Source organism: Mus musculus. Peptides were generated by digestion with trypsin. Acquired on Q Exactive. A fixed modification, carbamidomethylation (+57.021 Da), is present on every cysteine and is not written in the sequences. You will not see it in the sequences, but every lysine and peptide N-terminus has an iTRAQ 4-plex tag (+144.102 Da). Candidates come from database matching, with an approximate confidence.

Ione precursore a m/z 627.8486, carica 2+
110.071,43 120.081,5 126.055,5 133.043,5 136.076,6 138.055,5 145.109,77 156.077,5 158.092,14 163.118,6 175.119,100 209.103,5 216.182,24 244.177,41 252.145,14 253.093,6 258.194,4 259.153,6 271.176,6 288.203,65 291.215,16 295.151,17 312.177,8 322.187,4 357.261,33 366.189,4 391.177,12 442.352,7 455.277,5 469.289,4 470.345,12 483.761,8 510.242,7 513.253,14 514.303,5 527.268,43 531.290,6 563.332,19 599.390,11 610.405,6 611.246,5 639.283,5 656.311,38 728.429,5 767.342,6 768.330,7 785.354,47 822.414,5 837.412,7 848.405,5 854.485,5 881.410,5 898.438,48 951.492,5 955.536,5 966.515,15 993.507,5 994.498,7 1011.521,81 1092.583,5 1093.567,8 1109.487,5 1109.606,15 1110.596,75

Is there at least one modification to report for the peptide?
No.

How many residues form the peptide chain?
10 residues long.

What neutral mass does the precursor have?
Mass (neutral) 1253.683 Da, computed as (m/z − 1.00728) × 2.

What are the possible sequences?
- VLLEEGSAHR (very high, 99%)

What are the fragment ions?
imm. H = 110.071, tag ion = 145.109, y1-NH3 = 158.092, y1 = 175.119, AH internal = 209.103, a1 = 216.182, b1 = 244.177, y2-NH3 = 295.151, y2 = 312.177, b2 = 357.261, y3-NH3 = 366.189, a3 = 442.352, b3 = 470.345, y5-NH3 = 510.242, y5 = 527.268, b4 = 599.390, y6-NH3 = 639.283, y6 = 656.311, b5 = 728.429, y7-H2O = 767.342, y7-NH3 = 768.330, y7 = 785.354, y8-NH3 = 881.410, y8 = 898.438, y9-H2O = 993.507, y9-NH3 = 994.498, y9 = 1011.521

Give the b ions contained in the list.
b1, b2, b3, b4 and b5.